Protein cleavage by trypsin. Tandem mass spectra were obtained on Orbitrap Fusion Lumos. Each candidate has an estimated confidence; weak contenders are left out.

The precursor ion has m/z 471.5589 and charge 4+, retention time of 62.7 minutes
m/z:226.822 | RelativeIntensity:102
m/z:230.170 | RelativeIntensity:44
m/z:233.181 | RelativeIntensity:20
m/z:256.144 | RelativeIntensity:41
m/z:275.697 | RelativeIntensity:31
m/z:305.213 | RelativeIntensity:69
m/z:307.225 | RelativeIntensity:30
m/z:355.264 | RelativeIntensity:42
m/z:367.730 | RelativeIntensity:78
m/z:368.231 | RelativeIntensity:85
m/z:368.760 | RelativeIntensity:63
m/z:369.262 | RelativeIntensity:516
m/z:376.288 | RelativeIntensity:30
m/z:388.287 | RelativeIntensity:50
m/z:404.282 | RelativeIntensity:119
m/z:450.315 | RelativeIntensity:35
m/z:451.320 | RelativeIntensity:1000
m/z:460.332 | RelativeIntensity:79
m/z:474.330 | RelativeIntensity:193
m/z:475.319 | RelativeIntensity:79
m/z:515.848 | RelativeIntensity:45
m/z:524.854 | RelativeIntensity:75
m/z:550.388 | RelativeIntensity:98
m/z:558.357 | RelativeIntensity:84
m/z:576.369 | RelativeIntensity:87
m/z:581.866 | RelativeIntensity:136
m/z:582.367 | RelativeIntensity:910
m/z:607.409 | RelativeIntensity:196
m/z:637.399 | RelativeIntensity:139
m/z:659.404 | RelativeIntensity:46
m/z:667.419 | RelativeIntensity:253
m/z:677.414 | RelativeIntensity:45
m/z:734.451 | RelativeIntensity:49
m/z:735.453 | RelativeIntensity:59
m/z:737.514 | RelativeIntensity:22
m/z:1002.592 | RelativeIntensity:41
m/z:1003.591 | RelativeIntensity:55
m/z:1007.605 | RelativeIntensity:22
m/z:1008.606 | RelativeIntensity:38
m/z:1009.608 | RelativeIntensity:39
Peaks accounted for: 451.32 y1; 550.39 y2; 275.70 y2++; 607.41 y3; 737.51 b1; 369.26 b1++; 474.33 b3++; 524.85 b4++; 582.37 b5++; 667.42 b7++; 515.85 b4-H2O++; 305.21 cleaved tag
Call: [TMTpro]-K[TMTpro]PITDLGVK[TMTpro], very strong
PTMs: a TMTpro tag on the N-terminus, a TMTpro tag on K1 and a TMTpro tag on K9
Theoretical neutral mass: 1882.2073 Da
Mass error: -0.4 ppm
Intensity explained: 66%
Backbone bonds with an ion: 7 of 8
Neutral mass: 1882.206 Da
Stretches of unproven order: P2-I3